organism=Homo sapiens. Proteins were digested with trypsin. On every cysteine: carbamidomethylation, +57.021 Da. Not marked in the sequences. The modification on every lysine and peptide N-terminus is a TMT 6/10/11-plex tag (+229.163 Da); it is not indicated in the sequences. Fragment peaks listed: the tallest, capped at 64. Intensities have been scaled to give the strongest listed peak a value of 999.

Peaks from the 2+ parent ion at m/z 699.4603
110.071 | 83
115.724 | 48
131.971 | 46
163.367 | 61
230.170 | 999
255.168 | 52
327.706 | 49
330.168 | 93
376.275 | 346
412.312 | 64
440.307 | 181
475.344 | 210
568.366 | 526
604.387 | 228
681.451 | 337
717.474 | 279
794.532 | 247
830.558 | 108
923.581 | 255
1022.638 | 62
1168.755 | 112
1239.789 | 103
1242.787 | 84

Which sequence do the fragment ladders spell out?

Precursor m/z 699.4603, charge 2+, neutral mass 1396.906 Da.

Stepping through the y ions from the C-terminus, beginning from water plus a proton (19.018):
y1 376.275: +357.257 = K(+229.16)
y2 475.344: +99.069 = V
y3 604.387: +129.043 = E
y4 717.474: +113.087 = L/I
y5 830.558: +113.084 = L/I
What is left from the last y ion to MH+: 567.36 = an open gap

b series, N-terminal end first, starting from the mass of a proton (1.007):
b2 440.307: +439.300 = a gap that may be L/I + P, after taking off the terminal +229.16 (this step gives no order)
b3 568.366: +128.059 = Q
b4 681.451: +113.085 = L/I
b5 794.532: +113.081 = L/I
b6 923.581: +129.049 = E
b7 1022.638: +99.057 = V
Difference between MH+ less water and the last b ion: 357.26 = K(+229.16)

From these steps alone: [gap 439.300]QLLEVK. Mass does not tell L from I, so L stands for either.

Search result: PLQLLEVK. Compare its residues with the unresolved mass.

[TMT6plex]-PL weighs 439.300, for the gap of 439.300.
The peptide's calculated mass is 1396.906 Da.

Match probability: 99%
What each peak is: 376.28 is y1, 475.34 is y2, 604.39 is y3, 717.47 is y4, 830.56 is y5, 440.31 is b2, 568.37 is b3, 681.45 is b4, 794.53 is b5, 923.58 is b6, 1022.64 is b7, 412.31 is a2, 230.17 is intact tag